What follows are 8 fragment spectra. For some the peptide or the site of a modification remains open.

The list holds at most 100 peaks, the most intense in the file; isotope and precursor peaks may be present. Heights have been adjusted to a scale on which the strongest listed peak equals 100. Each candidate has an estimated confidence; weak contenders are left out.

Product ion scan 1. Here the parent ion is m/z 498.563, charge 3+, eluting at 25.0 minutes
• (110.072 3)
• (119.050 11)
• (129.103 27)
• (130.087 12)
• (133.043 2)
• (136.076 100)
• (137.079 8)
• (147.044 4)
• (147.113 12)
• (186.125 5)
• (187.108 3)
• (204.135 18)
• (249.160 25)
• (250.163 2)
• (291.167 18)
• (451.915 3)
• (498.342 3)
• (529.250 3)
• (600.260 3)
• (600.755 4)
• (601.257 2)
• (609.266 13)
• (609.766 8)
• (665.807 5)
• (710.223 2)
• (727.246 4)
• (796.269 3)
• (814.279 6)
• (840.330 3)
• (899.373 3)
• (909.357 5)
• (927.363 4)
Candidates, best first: {"YIC(cam)EH(cam)QDSISGK": "55%", "YIC(cam)E(cam)HQDSISGK": "10%", "YIC(cam)EHQD(cam)SISGK": "5%"}
Too few site-determining ions to place the modification firmly.
Ions assigned for the first candidate: 136.076 (immonium Y), 129.103 (y1-H2O), 249.160 (a2), 291.167 (y3), 204.135 (y2), 609.266 (y10^2), 147.113 (y1), 130.087 (y1-NH3), 609.766 (y10^2 M+1), 137.079 (immonium Y M+1), 665.807 (y11^2), 186.125 (y2-H2O), 600.755 (y10-NH3^2), 600.260 (y10-H2O^2), 187.108 (y2-NH3), 110.072 (immonium H), 529.250 (y9^2), 250.163 (a2 M+1), 601.257 (y10-NH3^2 M+1), 133.043 (immonium C(cam))

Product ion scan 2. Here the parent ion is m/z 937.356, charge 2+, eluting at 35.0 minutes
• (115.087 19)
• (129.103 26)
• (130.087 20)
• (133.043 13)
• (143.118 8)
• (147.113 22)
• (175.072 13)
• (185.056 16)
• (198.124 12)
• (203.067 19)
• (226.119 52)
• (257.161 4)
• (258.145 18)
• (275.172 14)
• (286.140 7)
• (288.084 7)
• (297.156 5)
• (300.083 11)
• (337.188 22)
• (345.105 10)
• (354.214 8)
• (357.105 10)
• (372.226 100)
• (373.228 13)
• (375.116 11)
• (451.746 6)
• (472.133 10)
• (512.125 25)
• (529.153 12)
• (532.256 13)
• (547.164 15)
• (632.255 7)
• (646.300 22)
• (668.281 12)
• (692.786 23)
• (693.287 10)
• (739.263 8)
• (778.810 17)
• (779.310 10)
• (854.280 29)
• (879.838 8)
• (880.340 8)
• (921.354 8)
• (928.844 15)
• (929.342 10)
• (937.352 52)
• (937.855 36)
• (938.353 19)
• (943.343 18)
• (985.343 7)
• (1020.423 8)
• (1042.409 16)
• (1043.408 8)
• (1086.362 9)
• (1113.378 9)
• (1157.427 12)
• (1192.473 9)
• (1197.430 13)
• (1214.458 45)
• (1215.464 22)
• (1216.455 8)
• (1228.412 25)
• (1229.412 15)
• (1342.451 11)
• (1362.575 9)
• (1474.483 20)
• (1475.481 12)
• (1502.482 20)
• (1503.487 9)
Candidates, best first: {"DSDGDGIGDVC(cam)DNC(cam)PQK with a sodium ion in place of a proton (+21.982 Da); the site is not settled": "90%"}
Ions assigned: 372.226 (y3), 937.352 (prec^2), 226.119 (internal PQ), 937.855 (prec^2 M+1), 854.280 (b9), 129.103 (y1-H2O), 512.125 (b5), 1228.412 (b12), 147.113 (y1), 646.300 (y5), 130.087 (y1-NH3), 1474.483 (a14), 1502.482 (b14), 203.067 (b2), 938.353 (prec^2 M+2), 258.145 (y2-NH3), 778.810 (y14^2), 185.056 (b2-H2O), 928.844 (prec-NH3^2), 1229.412 (b12 M+1), 275.172 (y2), 532.256 (y4), 175.072 (a2), 373.228 (y3 M+1), 133.043 (immonium C(cam)), 1475.481 (a14 M+1), 198.124 (internal PQ-CO), 300.083 (b3-H2O), 1342.451 (b13), 375.116 (b4), 357.105 (b4-H2O), 929.342 (prec-NH3^2 M+1), 779.310 (y14^2 M+1), 1113.378 (b11), 1362.575 (y12), 1192.473 (y10), 1503.487 (b14 M+1), 879.838 (y16^2), 354.214 (y3-H2O), 880.340 (y16^2 M+1), 921.354 (y7), 1020.423 (y8), 286.140 (internal IGD), 257.161 (y2-H2O)

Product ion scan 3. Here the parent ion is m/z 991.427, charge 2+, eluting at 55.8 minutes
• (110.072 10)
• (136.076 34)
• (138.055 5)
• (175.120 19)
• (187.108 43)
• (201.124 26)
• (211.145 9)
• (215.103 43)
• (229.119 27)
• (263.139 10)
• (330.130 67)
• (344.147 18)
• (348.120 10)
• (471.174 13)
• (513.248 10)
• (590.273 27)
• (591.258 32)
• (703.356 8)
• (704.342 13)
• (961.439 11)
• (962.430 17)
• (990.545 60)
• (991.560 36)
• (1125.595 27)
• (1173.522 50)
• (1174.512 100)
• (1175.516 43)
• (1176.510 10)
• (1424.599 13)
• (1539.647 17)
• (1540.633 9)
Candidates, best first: unknown

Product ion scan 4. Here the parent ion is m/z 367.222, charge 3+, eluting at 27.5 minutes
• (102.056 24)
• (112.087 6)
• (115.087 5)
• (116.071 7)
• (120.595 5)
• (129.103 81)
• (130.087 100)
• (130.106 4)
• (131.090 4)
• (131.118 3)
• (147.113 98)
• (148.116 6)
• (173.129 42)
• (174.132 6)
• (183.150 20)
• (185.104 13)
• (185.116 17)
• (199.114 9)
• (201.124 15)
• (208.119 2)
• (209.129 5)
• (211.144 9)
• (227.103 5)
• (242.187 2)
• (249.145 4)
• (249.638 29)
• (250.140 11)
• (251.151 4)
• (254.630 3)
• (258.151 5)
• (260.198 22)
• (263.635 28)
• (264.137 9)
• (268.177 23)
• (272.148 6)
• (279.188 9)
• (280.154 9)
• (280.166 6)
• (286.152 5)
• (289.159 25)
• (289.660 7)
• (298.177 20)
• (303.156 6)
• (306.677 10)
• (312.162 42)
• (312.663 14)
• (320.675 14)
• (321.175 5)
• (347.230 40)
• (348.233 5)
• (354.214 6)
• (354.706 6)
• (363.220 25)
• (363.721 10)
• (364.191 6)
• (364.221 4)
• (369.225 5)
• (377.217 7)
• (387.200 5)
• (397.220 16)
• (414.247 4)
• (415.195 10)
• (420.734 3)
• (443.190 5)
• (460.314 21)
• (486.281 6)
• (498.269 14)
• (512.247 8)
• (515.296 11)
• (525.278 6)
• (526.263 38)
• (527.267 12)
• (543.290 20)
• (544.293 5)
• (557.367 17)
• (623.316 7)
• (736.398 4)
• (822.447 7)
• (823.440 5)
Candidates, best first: {"KREEPLSLK": "90%"}
Molecular formula: C48H86N14O15
Ions assigned: 130.087 (y1-NH3), 147.113 (y1), 129.103 (y1-H2O), 173.129 (internal LS-CO), 312.162 (b5-NH3^2), 347.230 (y3), 526.263 (b4-NH3), 263.635 (b4-NH3^2), 102.056 (immonium E), 268.177 (b2-NH3), 260.198 (y2), 460.314 (y4), 298.177 (internal PLS), 183.150 (internal PL-CO), 543.290 (b4), 557.367 (y5), 397.220 (b3-NH3), 201.124 (internal LS), 320.675 (b5^2), 312.663 (b5-NH3^2 M+1), 527.267 (b4-NH3 M+1), 515.296 (a4), 415.195 (internal REE), 279.188 (y5^2), 199.114 (b3-NH3^2), 211.144 (internal PL), 264.137 (b4-NH3^2 M+1), 512.247 (internal REEP), 377.217 (b6^2), 822.447 (b7-H2O), 623.316 (b5-NH3), 280.166 (internal PLS-H2O), 272.148 (b4^2), 525.278 (b4-H2O), 112.087 (immonium R-NH3), 148.116 (y1 M+1), 486.281 (y8^2), 174.132 (internal LS-CO M+1), 227.103 (internal EP), 348.233 (y3 M+1), 321.175 (b5^2 M+1), 286.152 (internal RE), 544.293 (b4 M+1), 131.090 (y1-NH3 M+1), 736.398 (b6-NH3), 130.106 (y1-H2O M+1), 414.247 (b3), 420.734 (b7^2), 242.187 (y2-H2O)

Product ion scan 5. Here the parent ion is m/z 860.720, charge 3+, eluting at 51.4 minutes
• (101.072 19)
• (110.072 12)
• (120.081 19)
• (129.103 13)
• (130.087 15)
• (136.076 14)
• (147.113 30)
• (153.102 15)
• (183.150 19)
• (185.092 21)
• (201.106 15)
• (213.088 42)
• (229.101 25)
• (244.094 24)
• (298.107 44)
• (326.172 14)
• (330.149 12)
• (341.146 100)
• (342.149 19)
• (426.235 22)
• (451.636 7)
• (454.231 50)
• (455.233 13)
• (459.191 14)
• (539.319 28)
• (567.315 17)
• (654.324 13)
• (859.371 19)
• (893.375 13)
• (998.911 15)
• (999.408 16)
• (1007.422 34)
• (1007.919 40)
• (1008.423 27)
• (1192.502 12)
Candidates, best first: {"LPDQLPMTEFSEGDNHDRTVC(triox)K": "40%"}
Ions assigned: 341.146 (internal PDQ), 454.231 (b4), 298.107 (y2), 213.088 (internal PD), 1007.919 (y17^2 M+1), 1007.422 (y17^2), 147.113 (y1), 539.319 (a5), 1008.423 (y17^2 M+2), 229.101 (internal PM), 244.094 (internal DQ), 426.235 (a4), 185.092 (internal PD-CO), 120.081 (immonium F), 342.149 (internal PDQ M+1), 101.072 (immonium Q), 183.150 (a2), 567.315 (b5), 999.408 (y17-NH3^2 M+1), 998.911 (y17-NH3^2), 130.087 (y1-NH3), 201.106 (internal PM-CO), 459.191 (internal PMTE), 326.172 (b3), 129.103 (y1-H2O), 654.324 (y5), 455.233 (b4 M+1), 893.375 (y15^2), 330.149 (internal PMT), 1192.502 (y10), 110.072 (immonium H)

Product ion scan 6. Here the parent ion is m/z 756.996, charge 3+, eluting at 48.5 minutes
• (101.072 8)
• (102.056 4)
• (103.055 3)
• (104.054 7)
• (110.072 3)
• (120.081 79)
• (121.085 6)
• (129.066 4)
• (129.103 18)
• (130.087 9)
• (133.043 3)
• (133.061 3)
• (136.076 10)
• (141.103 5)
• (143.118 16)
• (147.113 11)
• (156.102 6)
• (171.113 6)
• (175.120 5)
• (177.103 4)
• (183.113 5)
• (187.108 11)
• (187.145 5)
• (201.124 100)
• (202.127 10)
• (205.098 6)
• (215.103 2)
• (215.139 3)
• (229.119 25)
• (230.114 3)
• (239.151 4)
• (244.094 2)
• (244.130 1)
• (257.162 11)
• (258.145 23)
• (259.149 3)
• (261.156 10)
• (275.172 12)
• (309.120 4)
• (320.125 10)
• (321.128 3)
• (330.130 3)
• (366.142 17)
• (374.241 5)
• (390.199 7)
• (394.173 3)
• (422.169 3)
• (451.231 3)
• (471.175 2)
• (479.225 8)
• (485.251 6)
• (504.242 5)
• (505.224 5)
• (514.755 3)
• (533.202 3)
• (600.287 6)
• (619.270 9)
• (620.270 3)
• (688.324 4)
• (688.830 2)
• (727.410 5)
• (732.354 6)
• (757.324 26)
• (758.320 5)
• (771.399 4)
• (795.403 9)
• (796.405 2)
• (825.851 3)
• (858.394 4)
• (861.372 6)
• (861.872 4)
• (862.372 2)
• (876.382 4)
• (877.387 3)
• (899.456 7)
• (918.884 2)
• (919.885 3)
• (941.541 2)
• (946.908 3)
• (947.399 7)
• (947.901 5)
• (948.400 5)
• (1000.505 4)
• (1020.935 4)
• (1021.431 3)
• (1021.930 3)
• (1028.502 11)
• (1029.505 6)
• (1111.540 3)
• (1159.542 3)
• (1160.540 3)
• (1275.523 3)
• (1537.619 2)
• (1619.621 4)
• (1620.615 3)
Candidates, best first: {"DIFGDAC(cam)DNC(cam)RNVLNN(deam)DQK": "50%", "DIFGDAC(cam)DNC(cam)RNVLN(deam)NDQK": "45%"}
Too few site-determining ions to place the modification firmly.
Ions assigned for the first candidate: 201.124 (a2), 120.081 (immonium F), 229.119 (b2), 258.145 (y2-NH3), 129.103 (y1-H2O), 275.172 (y2), 257.162 (y2-H2O), 147.113 (y1), 320.125 (internal FGD), 202.127 (a2 M+1), 130.087 (y1-NH3), 619.270 (b6), 101.072 (immonium Q), 947.399 (y16^2), 390.199 (y3), 861.372 (y14^2), 121.085 (immonium F M+1), 732.354 (y6), 205.098 (internal FG), 505.224 (y4), 947.901 (y16^2 M+1), 948.400 (y16^2 M+2), 177.103 (internal FG-CO), 688.324 (y11^2), 1020.935 (y17^2), 861.872 (y14^2 M+1), 1021.431 (y17^2 M+1), 259.149 (y2-NH3 M+1), 825.851 (b14^2), 133.043 (immonium C(cam)), 1021.930 (y17^2 M+2), 321.128 (internal FGD M+1), 620.270 (b6 M+1), 1537.619 (b13), 862.372 (y14^2 M+2), 244.094 (internal DQ), 918.884 (y15^2), 688.830 (y11^2 M+1)

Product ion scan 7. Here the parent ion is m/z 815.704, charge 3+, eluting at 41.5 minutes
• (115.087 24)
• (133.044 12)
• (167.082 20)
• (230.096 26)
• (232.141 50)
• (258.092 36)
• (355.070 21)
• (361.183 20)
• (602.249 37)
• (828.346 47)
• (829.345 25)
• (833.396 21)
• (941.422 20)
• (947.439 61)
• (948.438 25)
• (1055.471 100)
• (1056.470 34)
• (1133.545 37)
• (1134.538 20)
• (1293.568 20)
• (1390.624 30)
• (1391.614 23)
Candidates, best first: {"(cam)-NC(cam)RNPELNPC(cam)SVNAQC(cam)IEGR": "75%"}
Ions assigned: 1055.471 (b8), 947.439 (y8), 232.141 (y2), 828.346 (b6), 602.249 (b4), 1133.545 (y10), 258.092 (internal PC(cam)), 1056.470 (b8 M+1), 1390.624 (y12), 230.096 (internal PC(cam)-CO), 948.438 (y8 M+1), 829.345 (b6 M+1), 833.396 (y7), 1293.568 (y11), 941.422 (b7), 361.183 (y3), 133.044 (immonium C(cam))

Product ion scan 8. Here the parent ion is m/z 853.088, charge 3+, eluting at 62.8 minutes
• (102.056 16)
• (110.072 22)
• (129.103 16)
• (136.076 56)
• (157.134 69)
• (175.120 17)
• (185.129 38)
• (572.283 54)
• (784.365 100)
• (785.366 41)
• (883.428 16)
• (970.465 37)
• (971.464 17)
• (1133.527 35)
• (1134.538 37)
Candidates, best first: {"ALEQLYLEHNNVYSVPDSYFR": "90%"}
Molecular formula: C117H169N29O36; Peptide ends: one end was not made by the enzyme
Ions assigned: 784.365 (y6), 157.134 (a2), 136.076 (immonium Y), 572.283 (y4), 785.366 (y6 M+1), 185.129 (b2), 970.465 (y8), 1134.538 (y9 M+1), 1133.527 (y9), 110.072 (immonium H), 971.464 (y8 M+1), 175.120 (y1), 883.428 (y7), 102.056 (immonium E)

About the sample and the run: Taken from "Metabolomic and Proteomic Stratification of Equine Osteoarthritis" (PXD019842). Species: Equus caballus. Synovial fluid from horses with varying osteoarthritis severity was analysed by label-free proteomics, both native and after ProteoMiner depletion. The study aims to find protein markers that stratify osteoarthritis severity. Protease used: trypsin. Instrument = Q Exactive.